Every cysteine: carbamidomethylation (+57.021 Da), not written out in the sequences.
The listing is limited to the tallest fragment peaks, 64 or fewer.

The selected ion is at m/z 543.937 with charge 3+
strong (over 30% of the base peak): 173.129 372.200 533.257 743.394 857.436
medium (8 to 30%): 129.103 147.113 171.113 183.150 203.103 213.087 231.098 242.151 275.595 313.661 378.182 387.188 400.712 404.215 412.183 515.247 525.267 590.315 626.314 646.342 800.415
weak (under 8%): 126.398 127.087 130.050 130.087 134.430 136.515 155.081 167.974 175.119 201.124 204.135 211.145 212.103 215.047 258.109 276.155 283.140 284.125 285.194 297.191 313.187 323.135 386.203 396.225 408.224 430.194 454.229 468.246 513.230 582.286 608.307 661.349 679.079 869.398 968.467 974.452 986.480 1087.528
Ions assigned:
mz,ion
147.11,y1
276.16,y2
404.22,y3
533.26,y4
646.34,y5
743.39,y6
372.20,y6 2+
800.42,y7
400.71,y7 2+
857.44,y8
986.48,y9
1087.53,y10
171.11,b2
242.15,b3
313.19,b4
129.10,y1-H2O
130.09,y1-NH3
386.20,y3-H2O
387.19,y3-NH3
515.25,y4-H2O
968.47,y9-H2O
396.23,b5-H2O
525.27,b6-H2O
626.31,b7-H2O
869.40,b10-H2O
285.19,a4
127.09,internal GP-CO
155.08,internal GP
183.15,internal PL-CO
203.10,internal TE-CO
211.15,internal PL
212.10,internal GGP
213.09,internal TE-H2O
231.10,internal TE
258.11,internal EQ
468.25,internal PLEQ
Assignment: IGAATETEGGPLEQEK
Reliability: secure
Next best: n/a
Modified residues: none; Formula: C68H112N18O28; Calculated monoisotopic mass: 1628.7893 Da; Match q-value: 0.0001; Organism: Synechocystis sp.; Measured neutral mass: 1628.789 Da

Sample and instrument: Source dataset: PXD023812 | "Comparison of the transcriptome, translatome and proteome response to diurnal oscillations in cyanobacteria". The sample under study is from Synechocystis sp. PCC 6803 substr. GT-I. The study asks why oscillating transcription under day-night cycles does not translate into oscillating protein levels in cyanobacteria. Synechocystis sp. PCC 6803 was grown in a turbidostat photobioreactor under an artificial sinusoidal day-night light regime and sampled at five diurnal time points in duplicate. The runs are the shotgun proteomics layer of a transcriptome, translatome and proteome comparison. The digesting enzyme was trypsin. Spectra were acquired by HCD fragmentation; the instrument was Q Exactive HF.